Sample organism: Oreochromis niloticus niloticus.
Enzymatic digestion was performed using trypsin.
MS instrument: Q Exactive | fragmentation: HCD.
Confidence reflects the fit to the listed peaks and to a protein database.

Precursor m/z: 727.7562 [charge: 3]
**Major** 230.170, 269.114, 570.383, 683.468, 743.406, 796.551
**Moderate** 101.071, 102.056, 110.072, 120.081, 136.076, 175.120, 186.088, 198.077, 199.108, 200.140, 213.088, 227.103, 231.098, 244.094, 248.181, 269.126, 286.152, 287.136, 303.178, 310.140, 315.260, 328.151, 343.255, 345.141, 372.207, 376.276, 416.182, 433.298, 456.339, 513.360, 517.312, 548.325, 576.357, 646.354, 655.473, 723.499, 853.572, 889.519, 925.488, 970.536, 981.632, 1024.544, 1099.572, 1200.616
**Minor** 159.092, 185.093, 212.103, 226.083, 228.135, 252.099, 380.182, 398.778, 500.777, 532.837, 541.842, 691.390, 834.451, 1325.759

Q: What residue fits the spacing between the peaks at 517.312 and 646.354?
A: Observed 129.042, residue mass 129.043, matched to glutamate (E).

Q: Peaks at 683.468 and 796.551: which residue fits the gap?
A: The residue mass of leucine or isoleucine (L/I) is 113.084, which matches the gap of 113.083.

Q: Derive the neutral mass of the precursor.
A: The calculation (m/z − 1.00728) × 3 returns 2180.247 Da.

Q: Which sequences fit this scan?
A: (tmt)-LLGGLLGQTENIPETIQR (confidence 0.99)

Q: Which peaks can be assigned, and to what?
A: y1 175.120, y2 303.178, y4 517.312, y5 646.354, y6 743.406, y6^2+ 372.207, y8 970.536, y9 1099.572, y10 1200.616, b1 343.255, b2 456.339, b3 513.360, b4 570.383, b5 683.468, b6 796.551, b7 853.572, b8 981.632, b11 1325.759, y2-NH3 286.152, a1 315.260, a5 655.473, int GQ 186.088, int PE-CO 199.108, int NI-CO 200.140, int TE-H2O 213.088, int EN-H2O 226.083, int PE 227.103, int NI 228.135, int TE 231.098, int EN 244.094, int GQT-H2O 269.126, int GQT 287.136, int PET-H2O 310.140, int PET 328.151, int TEN 345.141, int GQTE 416.182, immonium Q 101.071, immonium E 102.056, cleaved tag 230.170

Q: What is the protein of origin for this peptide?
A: NACHT domain-containing protein (A0A669D5D5), residues 747 to 764 (shared; other genes: 6).